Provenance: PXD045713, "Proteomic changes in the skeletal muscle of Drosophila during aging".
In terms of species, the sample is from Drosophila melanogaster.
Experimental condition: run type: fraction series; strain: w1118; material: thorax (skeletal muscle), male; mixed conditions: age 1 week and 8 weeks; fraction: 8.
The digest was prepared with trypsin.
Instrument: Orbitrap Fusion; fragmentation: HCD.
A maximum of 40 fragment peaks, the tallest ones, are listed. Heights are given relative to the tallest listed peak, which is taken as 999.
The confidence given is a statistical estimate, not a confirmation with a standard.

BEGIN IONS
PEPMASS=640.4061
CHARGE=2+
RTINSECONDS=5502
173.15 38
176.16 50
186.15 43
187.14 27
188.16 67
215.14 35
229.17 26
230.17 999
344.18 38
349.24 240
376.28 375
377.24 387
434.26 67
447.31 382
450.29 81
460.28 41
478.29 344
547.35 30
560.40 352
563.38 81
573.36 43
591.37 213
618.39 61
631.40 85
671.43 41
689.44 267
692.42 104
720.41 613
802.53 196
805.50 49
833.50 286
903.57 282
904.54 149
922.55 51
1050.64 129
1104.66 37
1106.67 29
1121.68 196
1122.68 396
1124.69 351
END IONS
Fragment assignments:
187.14 → int. TL-CO
215.14 → int. TL
230.17 → cleaved tag
344.18 → int. TLE
349.24 → a(1)
376.28 → y(1)
377.24 → b(1)
447.31 → y(2)
450.29 → a(2)
460.28 → b(2)-H2O
478.29 → b(2)
560.40 → y(3)
563.38 → a(3)
573.36 → b(3)-H2O
591.37 → b(3)
631.40 → prec-H2O++
671.43 → y(4)-H2O
689.44 → y(4)
692.42 → a(4)
720.41 → b(4)
802.53 → y(5)
805.50 → a(5)
833.50 → b(5)
903.57 → y(6)
904.54 → b(6)
First choice: [TMT6plex]-FTLELAK[TMT6plex]
Reliability: very strong
Calculated mass: 1278.7953 Da | Share of listed intensity explained: 78% | Organism: Drosophila melanogaster